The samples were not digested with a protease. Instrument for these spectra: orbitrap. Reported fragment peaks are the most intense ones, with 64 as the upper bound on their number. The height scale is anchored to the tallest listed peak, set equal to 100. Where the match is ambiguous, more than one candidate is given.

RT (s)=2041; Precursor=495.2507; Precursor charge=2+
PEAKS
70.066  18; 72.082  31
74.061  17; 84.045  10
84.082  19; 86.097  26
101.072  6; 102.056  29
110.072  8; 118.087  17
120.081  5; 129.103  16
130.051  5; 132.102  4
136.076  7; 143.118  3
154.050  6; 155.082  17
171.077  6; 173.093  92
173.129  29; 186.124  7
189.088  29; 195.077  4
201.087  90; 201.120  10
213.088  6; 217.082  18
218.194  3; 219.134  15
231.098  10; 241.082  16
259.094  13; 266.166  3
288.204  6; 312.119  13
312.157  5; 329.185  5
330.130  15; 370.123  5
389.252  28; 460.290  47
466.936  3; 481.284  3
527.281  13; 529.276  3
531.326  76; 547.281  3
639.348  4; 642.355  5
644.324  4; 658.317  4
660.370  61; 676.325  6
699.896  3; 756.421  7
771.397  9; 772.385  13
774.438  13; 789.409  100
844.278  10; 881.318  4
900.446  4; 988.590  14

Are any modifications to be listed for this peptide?
Nope.

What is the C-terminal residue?
Residue: leucine or isoleucine (L/I).

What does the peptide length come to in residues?
9 amino acid residues.

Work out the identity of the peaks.
mz,ion
132.102,y_1
288.204,y_2
389.252,y_3
460.290,y_4
531.326,y_5
266.166,y_5(2+)
660.370,y_6
789.409,y_7
201.087,b_2
330.130,b_3
642.355,y_6-H2O
771.397,y_7-H2O
772.385,y_7-NH3
900.446,y_8-H2O
312.119,b_3-H2O
173.093,a_2
231.098,int(EE-CO)
241.082,int(EE-H2O)
259.094,int(EE)
74.061,Imm-T
84.045,Imm-E-H2O
86.097,Imm-L/I
102.056,Imm-E

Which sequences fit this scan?
AEEEAATRI
Match confidence: 99%
Not ruled out: none

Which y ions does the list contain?
y1, y2, y3, y4, y5, y6 and y7.

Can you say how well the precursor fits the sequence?
The expected m/z is 495.2485, making the error +4.3 ppm.

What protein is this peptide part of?
Cytoplasmic dynein 1 intermediate chain 2 (DYNC1I2, Q13409), residues 628 to 636.

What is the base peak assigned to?
That's y_7 at m/z 789.409, in other words the last 7 residues (EEAATRI), charge 1+.